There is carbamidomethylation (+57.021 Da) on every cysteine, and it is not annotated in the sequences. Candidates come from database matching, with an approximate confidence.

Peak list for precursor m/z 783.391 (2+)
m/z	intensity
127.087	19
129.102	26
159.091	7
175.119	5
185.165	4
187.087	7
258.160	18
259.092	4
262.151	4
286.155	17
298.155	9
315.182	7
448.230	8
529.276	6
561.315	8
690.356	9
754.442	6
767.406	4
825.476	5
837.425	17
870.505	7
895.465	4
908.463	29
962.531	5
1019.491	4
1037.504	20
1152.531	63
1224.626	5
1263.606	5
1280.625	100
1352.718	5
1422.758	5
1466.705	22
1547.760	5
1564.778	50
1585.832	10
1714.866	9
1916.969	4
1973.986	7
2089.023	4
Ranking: {"VWKDEAFEIWSR": 0.99}
Modified residues: none
Molecular formula: C74H104N18O20
Calculated mass: 1564.7674 Da
Matched intensity: 64%
Backbone bonds with an ion: 11 of 11
Precursor neutral mass: 1564.767 Da
Peaks accounted for:
159.091,Imm-W
175.119,y(1)
258.160,a(2)
262.151,y(2)
286.155,b(2)
315.182,int WK
448.230,y(3)
529.276,b(4)
561.315,y(4)
690.356,y(5)
837.425,y(6)
908.463,y(7)
1019.491,y(8)-H2O
1037.504,y(8)
1152.531,y(9)
1263.606,y(10)-NH3
1280.625,y(10)
1466.705,y(11)

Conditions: This sample is of Arabidopsis thaliana origin. Sample details: strain: Col-0; material: root; treatment: biotin 150 µM, 1 h; extract: streptavidin pull-down of biotinylated proteins. The proteins had been digested by trypsin. The experiment used Q Exactive HF as its mass spectrometer. Multiply charged fragments may be listed at their singly charged m/z, since the data were charge-deconvoluted.